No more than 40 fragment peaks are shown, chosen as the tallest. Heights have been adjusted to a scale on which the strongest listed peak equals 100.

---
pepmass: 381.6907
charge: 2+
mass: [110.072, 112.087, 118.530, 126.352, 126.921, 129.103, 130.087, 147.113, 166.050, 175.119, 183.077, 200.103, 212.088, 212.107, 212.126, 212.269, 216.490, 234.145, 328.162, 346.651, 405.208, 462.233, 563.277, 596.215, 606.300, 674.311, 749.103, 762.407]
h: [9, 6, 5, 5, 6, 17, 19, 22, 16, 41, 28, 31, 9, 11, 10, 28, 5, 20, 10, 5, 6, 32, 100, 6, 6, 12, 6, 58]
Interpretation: AQTGTER, 98%
Modifications: none
Elemental formula: C29H51N11O13
Calculated mass: 761.3668 Da
Backbone bonds with an ion: 4 of 6
Protein match: Pyridoxal 5'-phosphate synthase subunit PdxS (pdxS, P37527)
Precursor neutral mass: 761.367 Da
Assigned peaks: 112.087 is imm R-NH3, 175.119 is y_1, 183.077 is b_2-NH3, 200.103 is b_2, 405.208 is y_3, 462.233 is y_4, 563.277 is y_5, 674.311 is y_6-NH3

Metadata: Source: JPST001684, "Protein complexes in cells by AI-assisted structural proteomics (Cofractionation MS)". Source organism: Bacillus subtilis subsp. subtilis str. 168. Experimental condition: strain: 168. Proteolysis was carried out with trypsin. MS used: Q Exactive.